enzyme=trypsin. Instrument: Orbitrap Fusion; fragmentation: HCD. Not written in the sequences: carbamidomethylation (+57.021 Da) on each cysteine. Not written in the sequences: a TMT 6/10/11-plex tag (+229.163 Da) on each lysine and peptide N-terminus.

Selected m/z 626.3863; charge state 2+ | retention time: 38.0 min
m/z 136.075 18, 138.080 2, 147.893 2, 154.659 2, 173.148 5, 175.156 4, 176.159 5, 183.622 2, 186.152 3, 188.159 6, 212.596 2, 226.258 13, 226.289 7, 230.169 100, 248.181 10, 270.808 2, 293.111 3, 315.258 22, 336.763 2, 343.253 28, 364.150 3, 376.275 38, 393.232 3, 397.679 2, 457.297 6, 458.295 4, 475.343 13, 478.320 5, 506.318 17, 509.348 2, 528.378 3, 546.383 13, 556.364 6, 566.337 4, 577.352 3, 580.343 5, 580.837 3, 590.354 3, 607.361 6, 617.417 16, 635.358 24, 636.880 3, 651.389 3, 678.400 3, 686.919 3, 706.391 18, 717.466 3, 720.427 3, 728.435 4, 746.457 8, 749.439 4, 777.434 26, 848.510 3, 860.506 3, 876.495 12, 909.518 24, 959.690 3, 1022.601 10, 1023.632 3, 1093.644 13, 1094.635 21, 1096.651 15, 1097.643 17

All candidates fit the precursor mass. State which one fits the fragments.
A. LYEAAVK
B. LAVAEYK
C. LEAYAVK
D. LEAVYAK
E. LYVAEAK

Which one? A, LYEAAVK.

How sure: 99%
Ion assignments: whole tag at 230.17, y1 at 376.28, b1 at 343.25, b5 at 777.43, y6 at 909.52, b3 at 635.36, a1 at 315.26, imm(Y) at 136.08, b4 at 706.39, b2 at 506.32, y4 at 617.42, y3 at 546.38, y2 at 475.34, b6 at 876.50, y5 at 746.46, a3 at 607.36, a2 at 478.32, a5 at 749.44, a4 at 678.40, YE internal at 293.11, a6 at 848.51, YEA internal at 364.15